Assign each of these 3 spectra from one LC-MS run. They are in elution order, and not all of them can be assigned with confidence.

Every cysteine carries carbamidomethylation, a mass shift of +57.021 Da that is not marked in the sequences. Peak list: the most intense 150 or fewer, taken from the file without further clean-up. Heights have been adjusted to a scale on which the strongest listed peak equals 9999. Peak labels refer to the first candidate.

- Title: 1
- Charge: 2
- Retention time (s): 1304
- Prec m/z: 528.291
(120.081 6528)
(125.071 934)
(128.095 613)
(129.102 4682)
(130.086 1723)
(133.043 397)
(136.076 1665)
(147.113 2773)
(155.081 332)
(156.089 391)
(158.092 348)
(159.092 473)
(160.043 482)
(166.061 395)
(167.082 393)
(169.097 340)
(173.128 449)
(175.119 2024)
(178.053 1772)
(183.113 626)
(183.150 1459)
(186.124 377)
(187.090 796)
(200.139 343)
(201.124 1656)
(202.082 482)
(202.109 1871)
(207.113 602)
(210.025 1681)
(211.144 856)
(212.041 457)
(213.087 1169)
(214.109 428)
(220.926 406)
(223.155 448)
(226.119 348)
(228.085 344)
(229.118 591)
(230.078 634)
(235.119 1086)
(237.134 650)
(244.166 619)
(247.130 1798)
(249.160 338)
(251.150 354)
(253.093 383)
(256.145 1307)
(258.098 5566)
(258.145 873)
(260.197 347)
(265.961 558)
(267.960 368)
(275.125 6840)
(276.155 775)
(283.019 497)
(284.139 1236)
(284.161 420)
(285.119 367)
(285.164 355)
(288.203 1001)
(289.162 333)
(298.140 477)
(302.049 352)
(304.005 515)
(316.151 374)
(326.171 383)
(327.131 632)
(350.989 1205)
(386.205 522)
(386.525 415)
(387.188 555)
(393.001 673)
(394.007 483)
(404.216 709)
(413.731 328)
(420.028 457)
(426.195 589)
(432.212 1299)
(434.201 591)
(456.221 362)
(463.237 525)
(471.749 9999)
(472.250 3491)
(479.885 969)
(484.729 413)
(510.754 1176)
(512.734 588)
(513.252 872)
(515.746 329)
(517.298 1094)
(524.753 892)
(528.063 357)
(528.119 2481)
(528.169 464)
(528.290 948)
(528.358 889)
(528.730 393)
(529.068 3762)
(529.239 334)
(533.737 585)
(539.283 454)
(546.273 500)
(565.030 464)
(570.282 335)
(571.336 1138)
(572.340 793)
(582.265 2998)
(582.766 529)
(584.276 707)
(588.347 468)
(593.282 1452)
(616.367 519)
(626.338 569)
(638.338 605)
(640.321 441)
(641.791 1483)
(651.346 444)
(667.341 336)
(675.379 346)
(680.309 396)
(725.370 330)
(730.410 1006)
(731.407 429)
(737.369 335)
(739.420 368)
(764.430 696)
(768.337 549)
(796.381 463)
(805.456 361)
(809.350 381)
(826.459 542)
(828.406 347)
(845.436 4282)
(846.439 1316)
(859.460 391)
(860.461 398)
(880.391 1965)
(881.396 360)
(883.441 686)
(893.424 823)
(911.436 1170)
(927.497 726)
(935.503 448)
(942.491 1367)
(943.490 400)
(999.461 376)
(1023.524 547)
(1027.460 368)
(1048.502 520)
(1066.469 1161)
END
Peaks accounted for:
147.113,y1 +K
276.155,y2 +E
404.216,y3 +Q
517.298,y4 +L
616.367,y5 +V
730.410,y6 +N
845.436,y7 +N[Deamidated]
942.491,y8 +P
471.749,y8++
211.144,b2 +LP
326.171,b3 +N[Deamidated]
539.283,b5 +NV
129.102,y1-H2O
130.086,y1-NH3
258.145,y2-H2O
386.205,y3-H2O
387.188,y3-NH3
828.406,y7-NH3
463.237,y8-NH3++
183.150,a2
528.290,precursor++
327.131,internal PN[Deamidated]N
426.195,internal PN[Deamidated]NV
667.341,internal PN[Deamidated]NVLQ
472.250,y8++ isotope
731.407,y6 isotope
846.439,y7 isotope
943.490,y8 isotope
Peptide candidates:
1) LPN[Deamidated]NVLQEK (probable)

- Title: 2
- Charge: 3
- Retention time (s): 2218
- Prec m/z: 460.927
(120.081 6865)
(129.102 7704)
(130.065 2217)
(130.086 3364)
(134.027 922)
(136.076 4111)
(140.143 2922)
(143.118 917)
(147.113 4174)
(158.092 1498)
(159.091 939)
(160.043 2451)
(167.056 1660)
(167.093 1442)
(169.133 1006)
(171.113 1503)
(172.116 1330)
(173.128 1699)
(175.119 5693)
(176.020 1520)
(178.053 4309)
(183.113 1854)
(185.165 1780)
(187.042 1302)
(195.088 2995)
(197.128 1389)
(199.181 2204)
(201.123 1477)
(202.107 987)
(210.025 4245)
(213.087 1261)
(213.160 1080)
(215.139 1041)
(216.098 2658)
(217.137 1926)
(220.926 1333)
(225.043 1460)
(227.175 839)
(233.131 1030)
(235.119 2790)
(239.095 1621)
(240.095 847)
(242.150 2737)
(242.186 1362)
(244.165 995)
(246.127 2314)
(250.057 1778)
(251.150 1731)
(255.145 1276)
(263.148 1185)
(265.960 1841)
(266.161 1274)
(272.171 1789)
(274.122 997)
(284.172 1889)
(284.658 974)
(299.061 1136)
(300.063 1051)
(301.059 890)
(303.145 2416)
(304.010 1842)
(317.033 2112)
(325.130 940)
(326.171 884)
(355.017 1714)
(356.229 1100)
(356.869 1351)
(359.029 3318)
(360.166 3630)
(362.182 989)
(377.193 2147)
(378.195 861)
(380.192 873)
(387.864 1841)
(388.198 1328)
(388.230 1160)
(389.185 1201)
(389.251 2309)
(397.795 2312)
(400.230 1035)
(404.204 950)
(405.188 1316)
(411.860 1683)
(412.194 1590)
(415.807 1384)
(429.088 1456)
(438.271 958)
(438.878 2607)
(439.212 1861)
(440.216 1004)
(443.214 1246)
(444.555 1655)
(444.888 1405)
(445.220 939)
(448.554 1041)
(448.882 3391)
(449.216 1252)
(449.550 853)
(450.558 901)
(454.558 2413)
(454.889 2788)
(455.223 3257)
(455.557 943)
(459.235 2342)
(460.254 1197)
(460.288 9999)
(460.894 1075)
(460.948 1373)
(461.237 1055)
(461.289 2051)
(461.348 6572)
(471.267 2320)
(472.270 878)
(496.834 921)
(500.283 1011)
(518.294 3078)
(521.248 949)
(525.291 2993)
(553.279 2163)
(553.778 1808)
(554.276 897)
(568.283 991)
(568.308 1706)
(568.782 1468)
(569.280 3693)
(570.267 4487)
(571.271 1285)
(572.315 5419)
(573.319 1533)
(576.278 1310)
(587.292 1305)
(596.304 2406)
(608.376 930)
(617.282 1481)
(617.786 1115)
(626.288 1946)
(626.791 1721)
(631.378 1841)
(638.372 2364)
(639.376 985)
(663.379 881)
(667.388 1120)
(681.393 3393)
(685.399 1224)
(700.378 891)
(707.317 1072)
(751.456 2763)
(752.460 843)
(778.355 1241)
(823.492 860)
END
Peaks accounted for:
303.145,y2 +HF
360.166,y3 +G
459.235,y4 +V
587.292,y5 +Q
700.378,y6 +I
242.186,b2 +LK
356.229,b3 +N
568.308,b5 +PD
284.658,b5++
681.393,b6 +L
570.267,y5-NH3
663.379,b6-H2O
120.081,F immonium
571.271,y5-NH3 isotope
Peptide candidates:
1) LKNPDLIQVGHF (probable)

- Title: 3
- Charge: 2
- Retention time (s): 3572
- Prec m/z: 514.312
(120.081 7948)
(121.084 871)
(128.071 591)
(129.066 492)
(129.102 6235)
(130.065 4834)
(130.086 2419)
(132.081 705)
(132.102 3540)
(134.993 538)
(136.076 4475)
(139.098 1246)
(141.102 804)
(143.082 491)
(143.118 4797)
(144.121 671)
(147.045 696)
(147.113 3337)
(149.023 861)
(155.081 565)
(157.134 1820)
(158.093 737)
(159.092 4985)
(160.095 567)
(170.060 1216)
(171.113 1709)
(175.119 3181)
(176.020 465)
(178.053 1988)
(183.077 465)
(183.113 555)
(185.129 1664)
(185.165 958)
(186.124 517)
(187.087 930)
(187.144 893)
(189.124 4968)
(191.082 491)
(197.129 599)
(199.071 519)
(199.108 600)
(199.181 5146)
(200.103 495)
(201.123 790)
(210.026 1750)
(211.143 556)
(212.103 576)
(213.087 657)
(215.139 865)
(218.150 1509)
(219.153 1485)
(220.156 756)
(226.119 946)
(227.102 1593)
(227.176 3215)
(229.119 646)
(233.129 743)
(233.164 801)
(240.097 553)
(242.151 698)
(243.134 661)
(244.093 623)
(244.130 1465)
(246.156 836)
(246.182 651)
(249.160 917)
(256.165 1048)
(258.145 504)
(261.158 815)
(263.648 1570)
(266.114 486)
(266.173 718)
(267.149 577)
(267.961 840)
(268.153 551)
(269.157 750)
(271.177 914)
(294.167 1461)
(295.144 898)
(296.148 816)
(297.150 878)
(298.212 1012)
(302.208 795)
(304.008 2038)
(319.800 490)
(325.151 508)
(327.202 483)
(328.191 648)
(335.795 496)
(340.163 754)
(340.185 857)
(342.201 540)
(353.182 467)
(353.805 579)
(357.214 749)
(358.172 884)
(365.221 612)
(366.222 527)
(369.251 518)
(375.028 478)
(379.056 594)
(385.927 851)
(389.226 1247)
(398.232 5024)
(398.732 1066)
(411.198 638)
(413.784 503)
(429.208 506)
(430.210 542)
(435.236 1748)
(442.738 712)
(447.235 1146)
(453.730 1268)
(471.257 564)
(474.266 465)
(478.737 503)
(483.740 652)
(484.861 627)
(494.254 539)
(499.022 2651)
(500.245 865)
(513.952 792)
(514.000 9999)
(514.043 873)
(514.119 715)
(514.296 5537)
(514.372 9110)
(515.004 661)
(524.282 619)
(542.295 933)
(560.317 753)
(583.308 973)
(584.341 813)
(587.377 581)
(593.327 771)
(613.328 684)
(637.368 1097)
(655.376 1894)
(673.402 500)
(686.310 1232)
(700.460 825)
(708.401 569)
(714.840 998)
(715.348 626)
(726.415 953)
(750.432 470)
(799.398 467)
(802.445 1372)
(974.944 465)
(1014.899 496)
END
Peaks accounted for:
132.102,y1 +I
302.208,y3 +AV
258.145,b2 +KE
357.214,b3 +V
471.257,b4 +N
584.341,b5 +L
655.376,b6 +A
328.191,b6++
726.415,b7 +A
340.185,b3-NH3
637.368,b6-H2O
708.401,b7-H2O
Peptide candidates:
1) KEVNLAAAVI (favoured)

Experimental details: The biological source of the sample is Homo sapiens. The sample: material: oocyte (single cell); time: germinal vesicle stage; treatment: none (immature). Digest: trypsin. The instrument in this experiment was Q Exactive HF; ions were fragmented by HCD.